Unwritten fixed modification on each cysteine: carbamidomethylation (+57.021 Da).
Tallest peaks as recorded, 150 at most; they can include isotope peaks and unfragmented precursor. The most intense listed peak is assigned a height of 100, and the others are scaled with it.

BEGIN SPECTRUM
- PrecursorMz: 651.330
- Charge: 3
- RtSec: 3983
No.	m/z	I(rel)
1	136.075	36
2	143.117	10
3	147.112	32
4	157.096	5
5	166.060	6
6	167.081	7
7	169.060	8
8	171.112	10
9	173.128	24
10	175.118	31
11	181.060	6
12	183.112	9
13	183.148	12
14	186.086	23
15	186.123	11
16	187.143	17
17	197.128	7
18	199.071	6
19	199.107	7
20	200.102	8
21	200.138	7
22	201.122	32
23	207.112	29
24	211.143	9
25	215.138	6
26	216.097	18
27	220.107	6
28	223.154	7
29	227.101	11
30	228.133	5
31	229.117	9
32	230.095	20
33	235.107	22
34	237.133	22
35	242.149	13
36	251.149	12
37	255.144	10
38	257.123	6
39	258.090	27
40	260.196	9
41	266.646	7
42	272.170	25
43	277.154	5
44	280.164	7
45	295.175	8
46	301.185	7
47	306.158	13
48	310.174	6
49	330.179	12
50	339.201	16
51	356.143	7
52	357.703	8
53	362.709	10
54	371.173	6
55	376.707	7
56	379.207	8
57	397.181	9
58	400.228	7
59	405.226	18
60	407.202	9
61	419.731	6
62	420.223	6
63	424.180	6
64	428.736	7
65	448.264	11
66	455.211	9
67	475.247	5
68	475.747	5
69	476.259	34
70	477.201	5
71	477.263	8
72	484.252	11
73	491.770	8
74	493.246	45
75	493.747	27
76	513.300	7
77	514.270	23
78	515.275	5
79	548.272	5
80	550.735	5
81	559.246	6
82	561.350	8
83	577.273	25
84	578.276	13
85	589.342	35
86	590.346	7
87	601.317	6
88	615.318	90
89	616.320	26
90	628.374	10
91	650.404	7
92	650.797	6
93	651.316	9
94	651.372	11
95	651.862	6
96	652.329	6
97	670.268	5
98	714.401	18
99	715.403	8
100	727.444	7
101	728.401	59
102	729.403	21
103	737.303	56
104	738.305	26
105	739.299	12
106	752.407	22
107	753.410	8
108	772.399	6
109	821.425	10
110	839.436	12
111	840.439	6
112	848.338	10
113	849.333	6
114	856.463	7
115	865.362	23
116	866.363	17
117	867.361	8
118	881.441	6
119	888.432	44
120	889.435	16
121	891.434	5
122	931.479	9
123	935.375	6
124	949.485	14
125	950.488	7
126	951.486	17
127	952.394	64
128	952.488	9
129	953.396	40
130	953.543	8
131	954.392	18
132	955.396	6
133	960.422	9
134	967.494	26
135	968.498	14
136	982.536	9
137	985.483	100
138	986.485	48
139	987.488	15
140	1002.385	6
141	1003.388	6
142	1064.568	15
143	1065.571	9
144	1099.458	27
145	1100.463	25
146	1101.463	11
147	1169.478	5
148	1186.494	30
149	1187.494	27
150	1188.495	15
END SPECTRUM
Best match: PLQHIYSQPCITNQPR 99%
Modified residues: only the fixed ones
Molecular formula: C85H134N26O25S
Source protein: von Willebrand factor A domain containing 5A (LOC115566878, A0A671VZT6)
Position in protein: 371-386
Taxon: Sparus aurata
Labelled peaks:
175.118	y1
272.170	y2
400.228	y3
514.270	y4
615.318	y5
728.401	y6
888.432	y7
985.483	y8
493.246	y8(2+)
211.143	b2
339.201	b3
476.259	b4
589.342	b5
295.175	b5(2+)
752.407	b6
376.707	b6(2+)
839.436	b7
420.223	b7(2+)
967.494	b8
484.252	b8(2+)
255.144	y2-NH3
548.272	y9-H2O(2+)
821.425	b7-H2O
949.485	b8-H2O
475.247	b8-H2O(2+)
183.148	a2
448.264	a4
561.350	a5
187.143	int. IT-CO
197.128	int. IT-H2O
215.138	int. IT
216.097	int. SQ
223.154	int. HI-CO
230.095	int. PC-CO
242.149	int. LQ
251.149	int. HI
258.090	int. PC
277.154	int. IY
371.173	int. PCI
379.207	int. LQH
136.075	immonium Y
475.747	b8-H2O(2+) 13C
477.263	b4 13C
493.747	y8(2+) 13C
515.275	y4 13C
590.346	b5 13C
616.320	y5 13C
729.403	y6 13C
753.410	b6 13C
840.439	b7 13C
889.435	y7 13C
950.488	b8-H2O 13C
968.498	b8 13C
986.485	y8 13C
987.488	y8 13C2

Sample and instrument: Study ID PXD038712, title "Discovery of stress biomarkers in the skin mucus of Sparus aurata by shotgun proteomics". Sample from Sparus aurata. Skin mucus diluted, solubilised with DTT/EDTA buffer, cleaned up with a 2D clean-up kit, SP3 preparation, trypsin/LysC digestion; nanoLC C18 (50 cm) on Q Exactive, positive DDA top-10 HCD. Experimental condition: material: skin mucus; treatment: hypoxia. The proteins were cleaved with trypsin. Spectrometer: Q Exactive.